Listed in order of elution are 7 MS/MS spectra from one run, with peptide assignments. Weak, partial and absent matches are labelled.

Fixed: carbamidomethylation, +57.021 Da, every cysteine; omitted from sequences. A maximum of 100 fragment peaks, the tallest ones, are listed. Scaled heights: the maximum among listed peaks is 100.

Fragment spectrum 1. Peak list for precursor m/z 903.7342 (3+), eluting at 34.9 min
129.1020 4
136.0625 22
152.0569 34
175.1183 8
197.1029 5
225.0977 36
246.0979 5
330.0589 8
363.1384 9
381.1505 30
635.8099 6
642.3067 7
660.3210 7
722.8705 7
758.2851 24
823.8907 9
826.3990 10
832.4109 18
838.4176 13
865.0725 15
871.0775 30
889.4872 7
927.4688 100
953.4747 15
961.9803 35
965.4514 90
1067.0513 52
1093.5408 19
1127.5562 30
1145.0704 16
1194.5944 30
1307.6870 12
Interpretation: HSSS[Phospho]PLS[Phospho]PGGPTHLTKPTTTSSSER
Chance of being right: 75%
Lower-ranked matches: HSS[Phospho]SPLS[Phospho]PGGPTHLTKPTTTSSSER 10%
Same sequence; the site is what is uncertain.
Ions assigned (best match): 175.1183 y1, 197.1029 a2, 225.0977 b2, 381.1505 b4-H3PO4, 722.8705 y13^2+, 758.2851 b7-H3PO4, 823.8907 b16-H3PO4^2+, 871.0775 p-H3PO4^3+, 927.4688 y18^2+, 961.9803 y19-H3PO4^2+, 965.4514 y9, 1067.0513 y21-H3PO4^2+, 1093.5408 y10, 1194.5944 y11, 1307.6870 y12

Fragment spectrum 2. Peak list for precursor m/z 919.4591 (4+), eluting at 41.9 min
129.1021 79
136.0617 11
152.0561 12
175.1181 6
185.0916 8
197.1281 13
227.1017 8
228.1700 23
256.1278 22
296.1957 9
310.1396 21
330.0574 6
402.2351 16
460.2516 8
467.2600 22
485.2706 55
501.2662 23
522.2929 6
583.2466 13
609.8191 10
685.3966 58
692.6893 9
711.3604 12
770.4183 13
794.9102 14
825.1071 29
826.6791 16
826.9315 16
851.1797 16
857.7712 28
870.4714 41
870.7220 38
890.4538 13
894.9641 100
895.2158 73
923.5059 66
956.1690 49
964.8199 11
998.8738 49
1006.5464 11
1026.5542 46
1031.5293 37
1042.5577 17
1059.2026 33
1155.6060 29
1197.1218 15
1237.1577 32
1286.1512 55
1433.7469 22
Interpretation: SSVKT[Phospho]PEPVVPTAPELRPSTSTDRPVT[Phospho]PKPTSR
Chance of being right: 30%
Lower-ranked matches: S[Phospho]SVKTPEPVVPTAPELRPSTSTDRPVT[Phospho]PKPTSR 20%; SS[Phospho]VKTPEPVVPTAPELRPSTSTDRPVT[Phospho]PKPTSR 15%
Same sequence; the site is what is uncertain.
Ions assigned (best match): 175.1181 y1, 185.0916 internal PS, 197.1281 internal PV, 227.1017 internal PE, 228.1700 internal VK, 256.1278 b3-H2O, 296.1957 internal PVV, 402.2351 b4, 460.2516 y4, 485.2706 b5-H3PO4, 522.2929 internal PEPVV, 583.2466 b5, 609.8191 y10^2+, 685.3966 y6, 692.6893 y18^3+, 711.3604 b7-H3PO4, 851.1797 y30^4+, 857.7712 y23^3+, 894.9641 p-H3PO4^4+, 895.2158 p-H3PO4^4+ isotope, 956.1690 y26^3+, 1006.5464 b10-H3PO4, 1031.5293 y28^3+, 1237.1577 y23-H3PO4^2+, 1286.1512 y23^2+, 1433.7469 y26^2+

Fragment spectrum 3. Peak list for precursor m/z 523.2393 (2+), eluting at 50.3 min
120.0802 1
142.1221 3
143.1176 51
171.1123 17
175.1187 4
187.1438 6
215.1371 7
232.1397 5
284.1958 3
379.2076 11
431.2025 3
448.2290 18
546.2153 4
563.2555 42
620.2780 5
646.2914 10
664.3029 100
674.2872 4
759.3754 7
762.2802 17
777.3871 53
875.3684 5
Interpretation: GIITDS[Phospho]FGR
Chance of being right: 90%
Lower-ranked matches: GILTDS[Phospho]FGR 5%
I/L variants: identical fragment masses.
Ions assigned (best match): 120.0802 F immonium, 143.1176 a2, 171.1123 b2, 175.1187 y1, 187.1438 internal IT-CO, 215.1371 internal IT, 232.1397 y2, 284.1958 b3, 379.2076 y3, 448.2290 y4-H3PO4, 563.2555 y5-H3PO4, 664.3029 y6-H3PO4, 762.2802 y6, 777.3871 y7-H3PO4, 875.3684 y7

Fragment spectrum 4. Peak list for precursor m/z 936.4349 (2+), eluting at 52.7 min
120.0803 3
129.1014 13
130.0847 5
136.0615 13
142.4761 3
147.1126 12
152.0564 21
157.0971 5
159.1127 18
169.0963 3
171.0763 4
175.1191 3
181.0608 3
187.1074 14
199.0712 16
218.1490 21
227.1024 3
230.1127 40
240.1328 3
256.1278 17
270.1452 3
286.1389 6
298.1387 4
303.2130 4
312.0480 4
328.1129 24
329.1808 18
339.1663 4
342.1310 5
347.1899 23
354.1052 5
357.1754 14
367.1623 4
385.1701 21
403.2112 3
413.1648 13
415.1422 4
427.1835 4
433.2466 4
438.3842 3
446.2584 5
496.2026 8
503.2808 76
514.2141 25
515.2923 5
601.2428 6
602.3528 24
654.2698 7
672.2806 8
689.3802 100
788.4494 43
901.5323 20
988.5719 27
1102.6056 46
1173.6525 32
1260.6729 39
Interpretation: SVS[Phospho]EESANSLVSVGVEAK
Chance of being right: 95%
Lower-ranked matches: none in contention
Ions assigned: 129.1014 y1-H2O, 130.0847 y1-NH3, 147.1126 y1, 157.0971 internal VG, 159.1127 a2, 169.0963 b2-H2O, 187.1074 b2, 218.1490 y2, 256.1278 b3-H3PO4, 286.1389 internal GVE, 329.1808 y3-H2O, 347.1899 y3, 354.1052 b3, 357.1754 internal GVEA, 385.1701 b4-H3PO4, 446.2584 y4, 503.2808 y5, 514.2141 b5-H3PO4, 601.2428 b6-H3PO4, 602.3528 y6, 672.2806 b7-H3PO4, 689.3802 y7, 788.4494 y8, 901.5323 y9, 988.5719 y10, 1102.6056 y11, 1173.6525 y12, 1260.6729 y13

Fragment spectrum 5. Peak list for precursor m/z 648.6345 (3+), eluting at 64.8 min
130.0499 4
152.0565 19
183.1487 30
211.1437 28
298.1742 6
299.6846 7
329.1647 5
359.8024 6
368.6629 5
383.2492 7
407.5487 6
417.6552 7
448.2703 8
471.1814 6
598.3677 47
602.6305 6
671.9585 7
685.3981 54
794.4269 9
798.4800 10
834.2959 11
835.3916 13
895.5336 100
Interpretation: S[Phospho]DSQAS[Phospho]LTVPLSPQVVR
Chance of being right: 30%
Lower-ranked matches: SDS[Phospho]QAS[Phospho]LTVPLSPQVVR 20%; S[Phospho]DSQASLT[Phospho]VPLSPQVVR 15%; SDS[Phospho]QASLT[Phospho]VPLSPQVVR 10%
Same sequence; the site is what is uncertain.
Ions assigned (best match): 183.1487 internal PL-CO, 211.1437 internal PL, 298.1742 internal TVP, 299.6846 y5^2+, 448.2703 y8^2+, 471.1814 b5-H3PO4, 598.3677 y5, 685.3981 y6, 798.4800 y7, 895.5336 y8

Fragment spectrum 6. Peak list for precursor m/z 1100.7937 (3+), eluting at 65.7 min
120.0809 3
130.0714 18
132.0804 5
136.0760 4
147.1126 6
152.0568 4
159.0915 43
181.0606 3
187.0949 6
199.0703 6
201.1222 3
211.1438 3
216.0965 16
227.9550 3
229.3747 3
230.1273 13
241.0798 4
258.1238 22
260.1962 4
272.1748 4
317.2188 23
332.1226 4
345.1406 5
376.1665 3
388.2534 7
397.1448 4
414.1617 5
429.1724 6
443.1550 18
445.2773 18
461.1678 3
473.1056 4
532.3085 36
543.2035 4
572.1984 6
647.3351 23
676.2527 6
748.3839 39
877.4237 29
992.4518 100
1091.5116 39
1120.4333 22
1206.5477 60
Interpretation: WAYNNSDGGTAWIS[Phospho]QESFDVDETDSGAGLK
Chance of being right: 45%
Lower-ranked matches: WAYNNSDGGTAWISQES[Phospho]FDVDETDSGAGLK 30%; WAYNNS[Phospho]DGGTAWISQESFDVDETDSGAGLK 5%
Same sequence; the site is what is uncertain.
Ions assigned (best match): 120.0809 F immonium, 136.0760 Y immonium, 147.1126 y1, 159.0915 W immonium, 216.0965 internal GGT, 230.1273 a2, 258.1238 b2, 260.1962 y2, 317.2188 y3, 345.1406 internal QES, 388.2534 y4, 445.2773 y5, 532.3085 y6, 647.3351 y7, 748.3839 y8, 877.4237 y9, 992.4518 y10, 1091.5116 y11, 1120.4333 b11-NH3, 1206.5477 y12

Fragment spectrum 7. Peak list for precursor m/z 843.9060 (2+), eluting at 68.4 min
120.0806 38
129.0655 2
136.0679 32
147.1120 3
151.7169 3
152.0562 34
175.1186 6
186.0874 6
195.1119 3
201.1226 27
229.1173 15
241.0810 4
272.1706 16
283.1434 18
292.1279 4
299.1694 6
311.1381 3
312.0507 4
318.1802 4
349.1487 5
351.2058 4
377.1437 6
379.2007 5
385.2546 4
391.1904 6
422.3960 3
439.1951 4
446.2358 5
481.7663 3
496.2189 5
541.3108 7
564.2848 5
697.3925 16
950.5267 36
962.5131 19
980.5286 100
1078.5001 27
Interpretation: FYQGLPWGVS[Phospho]SLPR
Chance of being right: 55%
Lower-ranked matches: FYQGLPWGVSS[Phospho]LPR 45%
Same sequence; the site is what is uncertain.
Ions assigned (best match): 120.0806 F immonium, 175.1186 y1, 186.0874 internal QG, 201.1226 internal SL, 272.1706 y2, 283.1434 a2, 292.1279 internal YQ, 299.1694 internal QGL, 311.1381 b2, 349.1487 internal YQG, 385.2546 y3, 439.1951 b3, 496.2189 b4, 541.3108 y5-H3PO4, 697.3925 y7-H3PO4, 980.5286 y9-H3PO4, 1078.5001 y9

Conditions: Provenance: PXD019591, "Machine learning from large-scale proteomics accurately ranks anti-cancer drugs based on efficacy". In terms of species, the sample is from Homo sapiens. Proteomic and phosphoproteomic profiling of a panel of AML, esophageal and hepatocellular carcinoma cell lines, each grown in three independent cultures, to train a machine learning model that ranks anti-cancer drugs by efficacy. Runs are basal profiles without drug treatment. Sample details: material: cancer cell line. Enzyme used for proteolysis: trypsin. Measured on Q Exactive Plus.